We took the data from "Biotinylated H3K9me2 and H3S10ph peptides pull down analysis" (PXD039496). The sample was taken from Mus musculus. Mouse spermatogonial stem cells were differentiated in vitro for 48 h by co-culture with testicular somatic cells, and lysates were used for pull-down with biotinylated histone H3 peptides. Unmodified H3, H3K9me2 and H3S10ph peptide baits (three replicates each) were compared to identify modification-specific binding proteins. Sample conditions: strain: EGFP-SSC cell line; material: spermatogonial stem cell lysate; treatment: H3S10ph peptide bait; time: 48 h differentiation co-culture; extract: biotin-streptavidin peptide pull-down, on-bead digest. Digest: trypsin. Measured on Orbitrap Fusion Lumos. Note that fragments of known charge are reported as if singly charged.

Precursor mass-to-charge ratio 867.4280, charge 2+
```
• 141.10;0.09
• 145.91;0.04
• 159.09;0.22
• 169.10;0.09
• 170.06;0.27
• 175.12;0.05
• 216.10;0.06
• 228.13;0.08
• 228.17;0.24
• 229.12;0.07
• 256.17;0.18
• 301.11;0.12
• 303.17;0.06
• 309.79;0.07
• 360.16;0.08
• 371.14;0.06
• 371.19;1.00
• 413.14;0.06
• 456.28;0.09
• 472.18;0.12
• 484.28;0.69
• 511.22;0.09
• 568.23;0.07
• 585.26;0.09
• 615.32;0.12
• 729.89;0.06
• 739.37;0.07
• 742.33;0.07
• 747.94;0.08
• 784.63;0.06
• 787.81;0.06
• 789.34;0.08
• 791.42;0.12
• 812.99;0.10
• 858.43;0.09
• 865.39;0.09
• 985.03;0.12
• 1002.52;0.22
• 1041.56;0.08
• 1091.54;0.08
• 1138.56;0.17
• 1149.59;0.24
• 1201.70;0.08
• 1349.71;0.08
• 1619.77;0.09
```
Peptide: [Carbamidomethyl]-NEGNIFPNPEATFVK, probability 35%
Measured neutral mass: 1732.841 Da
Matched peaks: 228.17: y2-18; 1149.59: y10; 1002.52: y9; 472.18: b4; 791.42: y7; 301.11: b2; 858.43: prec-18^2; 585.26: b5; 568.23: b5-17